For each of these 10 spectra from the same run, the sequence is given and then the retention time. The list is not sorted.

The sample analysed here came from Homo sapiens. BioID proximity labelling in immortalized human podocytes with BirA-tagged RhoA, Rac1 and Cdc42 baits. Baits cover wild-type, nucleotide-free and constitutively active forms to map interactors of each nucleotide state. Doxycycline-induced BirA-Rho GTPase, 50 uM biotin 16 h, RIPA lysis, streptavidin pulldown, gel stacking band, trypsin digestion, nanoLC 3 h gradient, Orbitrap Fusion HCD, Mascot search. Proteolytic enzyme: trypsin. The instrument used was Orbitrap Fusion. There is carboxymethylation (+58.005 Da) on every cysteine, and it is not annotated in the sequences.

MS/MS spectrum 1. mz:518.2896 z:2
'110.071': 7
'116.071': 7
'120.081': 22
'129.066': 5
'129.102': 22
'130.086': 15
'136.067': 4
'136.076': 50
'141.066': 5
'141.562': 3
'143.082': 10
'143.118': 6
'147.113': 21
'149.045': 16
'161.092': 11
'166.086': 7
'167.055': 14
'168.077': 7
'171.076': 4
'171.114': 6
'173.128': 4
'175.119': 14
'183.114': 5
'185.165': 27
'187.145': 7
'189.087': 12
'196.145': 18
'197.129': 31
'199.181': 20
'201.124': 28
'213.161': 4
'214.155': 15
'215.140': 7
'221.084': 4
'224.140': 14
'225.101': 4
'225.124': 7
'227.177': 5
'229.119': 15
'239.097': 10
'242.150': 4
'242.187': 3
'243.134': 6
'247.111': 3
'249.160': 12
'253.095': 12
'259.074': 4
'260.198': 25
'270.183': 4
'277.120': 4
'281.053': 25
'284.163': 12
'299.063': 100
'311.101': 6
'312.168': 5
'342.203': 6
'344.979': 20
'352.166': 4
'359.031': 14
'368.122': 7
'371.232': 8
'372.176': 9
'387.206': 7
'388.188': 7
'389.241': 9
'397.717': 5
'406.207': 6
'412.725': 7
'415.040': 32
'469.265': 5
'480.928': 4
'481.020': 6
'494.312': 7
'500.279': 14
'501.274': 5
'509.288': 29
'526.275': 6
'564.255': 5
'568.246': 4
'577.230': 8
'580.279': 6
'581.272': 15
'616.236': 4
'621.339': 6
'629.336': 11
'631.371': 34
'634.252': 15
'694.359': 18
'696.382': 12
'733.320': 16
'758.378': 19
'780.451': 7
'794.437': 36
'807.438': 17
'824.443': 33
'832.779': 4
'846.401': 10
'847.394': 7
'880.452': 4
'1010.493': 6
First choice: QLYLEELK 0.95
Peak annotations:
* 129.102 = y1-H2O
* 130.086 = y1-NH3
* 136.076 = Imm-Y
* 147.113 = y1
* 214.155 = a2
* 224.140 = b2-H2O
* 225.124 = b2-NH3
* 242.150 = b2
* 242.187 = y2-H2O
* 260.198 = y2
* 371.232 = y3-H2O
* 372.176 = int. LEE
* 387.206 = b3-H2O
* 388.188 = b3-NH3
* 389.241 = y3
* 397.717 = y6²⁺
* 500.279 = b4-H2O
* 501.274 = b4-NH3
* 509.288 = precursor-H2O²⁺
* 629.336 = b5-H2O
* 631.371 = y5
* 758.378 = b6-H2O
* 794.437 = y6
Further peaks fit a co-eluting peptide: DILIQYDR, charge 2, m/z 518.28; its peaks: y1 175.119, b2 229.119, b3 342.203, y4 581.272, y5 694.359, y6 807.438
Retention time: 87.6 min

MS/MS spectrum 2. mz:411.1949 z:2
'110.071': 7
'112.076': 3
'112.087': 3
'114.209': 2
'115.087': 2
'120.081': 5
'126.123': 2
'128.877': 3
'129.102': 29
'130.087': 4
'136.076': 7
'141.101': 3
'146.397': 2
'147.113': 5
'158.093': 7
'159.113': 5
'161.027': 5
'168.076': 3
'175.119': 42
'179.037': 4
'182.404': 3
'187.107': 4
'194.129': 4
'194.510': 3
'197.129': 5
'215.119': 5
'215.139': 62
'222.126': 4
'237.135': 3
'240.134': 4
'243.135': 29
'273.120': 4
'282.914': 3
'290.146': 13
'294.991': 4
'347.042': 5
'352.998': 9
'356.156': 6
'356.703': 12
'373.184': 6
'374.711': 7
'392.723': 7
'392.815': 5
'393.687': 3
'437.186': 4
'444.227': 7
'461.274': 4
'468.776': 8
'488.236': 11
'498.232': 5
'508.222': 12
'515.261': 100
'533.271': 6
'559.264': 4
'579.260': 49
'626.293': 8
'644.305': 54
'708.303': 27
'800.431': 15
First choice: IEAAM[Oxidation]DR 0.99
Peak annotations:
* 112.087 = Imm-R-NH3
* 158.093 = y1-NH3
* 175.119 = y1
* 215.139 = a2
* 243.135 = b2
* 273.120 = y2-NH3
* 290.146 = y2
* 373.184 = y3-CH4SO
* 437.186 = y3
* 508.222 = y4
* 515.261 = y5-CH4SO
* 579.260 = y5
* 644.305 = y6-CH4SO
* 708.303 = y6
Retention time: 24.0 min

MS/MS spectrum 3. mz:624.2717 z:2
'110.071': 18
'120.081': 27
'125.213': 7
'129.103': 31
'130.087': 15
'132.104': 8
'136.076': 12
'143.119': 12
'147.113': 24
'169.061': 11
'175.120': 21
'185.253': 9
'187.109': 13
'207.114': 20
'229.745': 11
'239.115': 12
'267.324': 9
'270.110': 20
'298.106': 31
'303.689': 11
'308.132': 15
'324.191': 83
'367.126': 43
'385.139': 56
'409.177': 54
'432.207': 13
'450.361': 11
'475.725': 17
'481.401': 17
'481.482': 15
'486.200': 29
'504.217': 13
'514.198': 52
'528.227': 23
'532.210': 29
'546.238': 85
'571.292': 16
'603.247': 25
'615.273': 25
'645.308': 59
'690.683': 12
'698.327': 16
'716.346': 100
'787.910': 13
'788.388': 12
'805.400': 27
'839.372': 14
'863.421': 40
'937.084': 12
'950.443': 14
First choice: [Gln->pyro-Glu]-QGESFAVHTCK 0.99
Peak annotations:
* 110.071 = Imm-H
* 120.081 = Imm-F
* 129.103 = y1-H2O
* 130.087 = y1-NH3
* 147.113 = y1
* 169.061 = b2
* 239.115 = int. HT
* 270.110 = a3
* 298.106 = b3
* 308.132 = y2
* 367.126 = b4-H2O
* 385.139 = b4
* 409.177 = y3
* 432.207 = y7²⁺
* 475.725 = y8²⁺
* 504.217 = a5
* 514.198 = b5-H2O
* 528.227 = y4-H2O
* 532.210 = b5
* 546.238 = y4
* 603.247 = b6
* 615.273 = precursor-H2O²⁺
* 645.308 = y5
* 698.327 = y6-H2O
* 716.346 = y6
* 839.372 = b8
* 863.421 = y7
* 950.443 = y8
Retention time: 66.8 min

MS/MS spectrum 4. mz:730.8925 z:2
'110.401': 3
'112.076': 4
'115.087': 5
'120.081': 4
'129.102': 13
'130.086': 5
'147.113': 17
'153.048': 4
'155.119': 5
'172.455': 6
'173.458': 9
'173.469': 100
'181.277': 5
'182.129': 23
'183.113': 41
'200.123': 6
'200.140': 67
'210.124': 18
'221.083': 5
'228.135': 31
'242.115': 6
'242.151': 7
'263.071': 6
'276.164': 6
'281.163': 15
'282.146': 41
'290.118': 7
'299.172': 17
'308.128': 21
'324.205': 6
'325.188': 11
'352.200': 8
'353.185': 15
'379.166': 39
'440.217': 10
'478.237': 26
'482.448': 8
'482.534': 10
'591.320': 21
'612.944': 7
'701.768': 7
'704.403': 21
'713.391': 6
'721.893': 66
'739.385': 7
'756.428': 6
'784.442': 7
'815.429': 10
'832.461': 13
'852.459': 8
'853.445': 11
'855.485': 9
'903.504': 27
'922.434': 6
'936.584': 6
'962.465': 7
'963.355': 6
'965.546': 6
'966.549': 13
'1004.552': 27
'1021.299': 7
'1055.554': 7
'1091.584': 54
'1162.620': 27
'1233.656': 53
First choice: QVAASTAQLLVACK 0.99
Peak annotations:
* 129.102 = y1-H2O
* 130.086 = y1-NH3
* 147.113 = y1
* 200.140 = a2
* 210.124 = b2-H2O
* 228.135 = b2
* 242.151 = int. QL
* 281.163 = b3-H2O
* 282.146 = b3-NH3
* 290.118 = y2-H2O
* 299.172 = b3
* 308.128 = y2
* 352.200 = b4-H2O
* 353.185 = b4-NH3
* 379.166 = y3
* 440.217 = b5-NH3
* 478.237 = y4
* 591.320 = y5
* 704.403 = y6
* 721.893 = precursor-H2O²⁺
* 815.429 = y7-NH3
* 832.461 = y7
* 852.459 = b9-H2O
* 853.445 = b9-NH3
* 903.504 = y8
* 965.546 = b10-H2O
* 1004.552 = y9
* 1091.584 = y10
* 1162.620 = y11
* 1233.656 = y12
Retention time: 87.5 min

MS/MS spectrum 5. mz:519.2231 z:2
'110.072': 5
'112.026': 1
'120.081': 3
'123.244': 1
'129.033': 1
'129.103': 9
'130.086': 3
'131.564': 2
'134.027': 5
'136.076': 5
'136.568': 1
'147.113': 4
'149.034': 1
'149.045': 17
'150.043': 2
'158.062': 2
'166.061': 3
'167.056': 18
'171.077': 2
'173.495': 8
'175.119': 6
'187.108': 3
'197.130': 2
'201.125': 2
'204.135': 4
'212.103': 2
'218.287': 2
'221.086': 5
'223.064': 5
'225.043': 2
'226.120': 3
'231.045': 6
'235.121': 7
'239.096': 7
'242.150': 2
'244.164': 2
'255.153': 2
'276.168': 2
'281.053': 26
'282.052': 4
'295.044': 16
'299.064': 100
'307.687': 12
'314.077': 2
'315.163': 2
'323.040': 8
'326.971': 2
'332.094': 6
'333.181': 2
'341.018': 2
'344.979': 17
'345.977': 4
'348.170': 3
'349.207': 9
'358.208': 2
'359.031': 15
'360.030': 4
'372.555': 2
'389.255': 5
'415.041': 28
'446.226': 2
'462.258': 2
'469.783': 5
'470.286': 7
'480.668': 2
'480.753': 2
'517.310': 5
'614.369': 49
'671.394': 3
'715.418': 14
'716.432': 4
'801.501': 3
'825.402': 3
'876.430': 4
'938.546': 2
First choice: CCTPQLTR 0.99
Peak annotations:
* 134.027 = a1
* 175.119 = y1
* 276.168 = y2
* 295.044 = a2
* 307.687 = y5²⁺
* 323.040 = b2
* 349.207 = y6-H2O²⁺
* 358.208 = y6²⁺
* 389.255 = y3
* 517.310 = y4
* 614.369 = y5
* 715.418 = y6
* 876.430 = y7
Retention time: 62.2 min

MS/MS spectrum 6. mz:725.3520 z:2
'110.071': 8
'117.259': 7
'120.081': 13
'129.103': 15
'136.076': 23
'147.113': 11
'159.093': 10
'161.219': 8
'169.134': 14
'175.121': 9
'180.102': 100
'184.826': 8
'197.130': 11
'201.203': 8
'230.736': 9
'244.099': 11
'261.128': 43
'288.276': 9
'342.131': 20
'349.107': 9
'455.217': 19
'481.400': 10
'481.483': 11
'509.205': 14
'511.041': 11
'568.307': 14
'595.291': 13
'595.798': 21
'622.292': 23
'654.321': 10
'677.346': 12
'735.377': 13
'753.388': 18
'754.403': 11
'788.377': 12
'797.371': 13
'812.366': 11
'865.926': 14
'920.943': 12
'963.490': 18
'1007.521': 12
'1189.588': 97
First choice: IM[Oxidation]PEDIIINCSK 0.99
Peak annotations:
* 129.103 = y1-H2O
* 147.113 = y1
* 197.130 = b2-CH4SO
* 261.128 = b2
* 342.131 = int. PED
* 455.217 = int. PEDI
* 509.205 = y4
* 595.291 = y10²⁺
* 622.292 = y5
* 735.377 = y6
* 963.490 = y8
* 1189.588 = y10
Retention time: 99.2 min

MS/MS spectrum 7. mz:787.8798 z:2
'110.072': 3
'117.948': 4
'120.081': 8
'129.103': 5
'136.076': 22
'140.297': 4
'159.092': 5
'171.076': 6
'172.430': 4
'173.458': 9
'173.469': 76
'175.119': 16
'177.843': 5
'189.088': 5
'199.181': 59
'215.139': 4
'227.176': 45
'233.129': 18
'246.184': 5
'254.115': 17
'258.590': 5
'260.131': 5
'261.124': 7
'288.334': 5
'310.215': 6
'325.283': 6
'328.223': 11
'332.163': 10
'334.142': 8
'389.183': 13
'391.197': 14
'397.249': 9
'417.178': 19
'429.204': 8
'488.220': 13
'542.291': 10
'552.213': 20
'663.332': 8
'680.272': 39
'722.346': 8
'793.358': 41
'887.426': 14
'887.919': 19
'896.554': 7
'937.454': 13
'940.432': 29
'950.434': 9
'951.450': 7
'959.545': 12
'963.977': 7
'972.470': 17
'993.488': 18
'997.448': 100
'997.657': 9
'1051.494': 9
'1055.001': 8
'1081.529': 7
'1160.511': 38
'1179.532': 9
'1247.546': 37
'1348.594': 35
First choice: LLTSYGFIQCSER 0.99
Peak annotations:
* 120.081 = Imm-F
* 136.076 = Imm-Y
* 171.076 = int. TS-H2O
* 175.119 = y1
* 189.088 = int. TS
* 199.181 = a2
* 215.139 = int. LT
* 227.176 = b2
* 310.215 = b3-H2O
* 328.223 = b3
* 391.197 = y3
* 397.249 = b4-H2O
* 552.213 = y4
* 680.272 = y5
* 793.358 = y6
* 940.432 = y7
* 997.448 = y8
* 1160.511 = y9
* 1247.546 = y10
* 1348.594 = y11
Retention time: 105.1 min

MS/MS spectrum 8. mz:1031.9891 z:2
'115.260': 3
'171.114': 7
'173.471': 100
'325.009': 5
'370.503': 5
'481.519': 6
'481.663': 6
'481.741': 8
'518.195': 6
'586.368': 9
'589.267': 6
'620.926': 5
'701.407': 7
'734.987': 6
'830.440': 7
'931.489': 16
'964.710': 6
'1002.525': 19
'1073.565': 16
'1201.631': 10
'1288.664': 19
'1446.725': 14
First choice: AVEGCVSASQAATEDGQLLR 0.99
Peak annotations:
* 171.114 = b2
* 518.195 = b5
* 586.368 = y5
* 701.407 = y6
* 830.440 = y7
* 931.489 = y8
* 1002.525 = y9
* 1073.565 = y10
* 1201.631 = y11
* 1288.664 = y12
* 1446.725 = y14
Retention time: 91.3 min

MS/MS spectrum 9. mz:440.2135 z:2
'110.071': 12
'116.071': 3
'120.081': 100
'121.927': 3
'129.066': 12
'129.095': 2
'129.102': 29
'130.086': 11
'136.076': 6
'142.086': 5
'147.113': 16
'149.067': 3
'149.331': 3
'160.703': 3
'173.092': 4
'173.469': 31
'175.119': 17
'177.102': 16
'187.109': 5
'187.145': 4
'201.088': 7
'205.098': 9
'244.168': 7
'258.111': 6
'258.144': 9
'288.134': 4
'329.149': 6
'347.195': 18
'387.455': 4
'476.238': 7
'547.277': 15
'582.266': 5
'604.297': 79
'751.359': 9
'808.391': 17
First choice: AGFGAEAEK 0.99
Peak annotations:
* 120.081 = Imm-F
* 129.066 = b2
* 129.102 = y1-H2O
* 130.086 = y1-NH3
* 147.113 = y1
* 173.092 = int. AE-CO
* 177.102 = int. GF-CO
* 201.088 = int. AE
* 205.098 = int. GF
* 258.111 = int. GAE
* 258.144 = y2-H2O
* 329.149 = int. GAEA
* 347.195 = y3
* 476.238 = y4
* 547.277 = y5
* 604.297 = y6
* 751.359 = y7
* 808.391 = y8
Retention time: 37.2 min

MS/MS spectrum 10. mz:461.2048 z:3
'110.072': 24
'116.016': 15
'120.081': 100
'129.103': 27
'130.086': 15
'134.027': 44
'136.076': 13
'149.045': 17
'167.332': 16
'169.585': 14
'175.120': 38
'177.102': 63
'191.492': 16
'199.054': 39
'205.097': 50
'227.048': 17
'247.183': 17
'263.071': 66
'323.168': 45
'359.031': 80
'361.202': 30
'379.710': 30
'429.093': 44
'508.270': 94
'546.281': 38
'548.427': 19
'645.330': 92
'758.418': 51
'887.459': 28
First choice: CEGFELHFWR 0.99
Peak annotations:
* 110.072 = Imm-H
* 120.081 = Imm-F
* 134.027 = a1
* 175.120 = y1
* 177.102 = int. GF-CO
* 205.097 = int. GF
* 263.071 = a2
* 323.168 = y4²⁺
* 361.202 = y2
* 379.710 = y5²⁺
* 508.270 = y3
* 546.281 = y8²⁺
* 645.330 = y4
* 758.418 = y5
* 887.459 = y6
Retention time: 115.4 min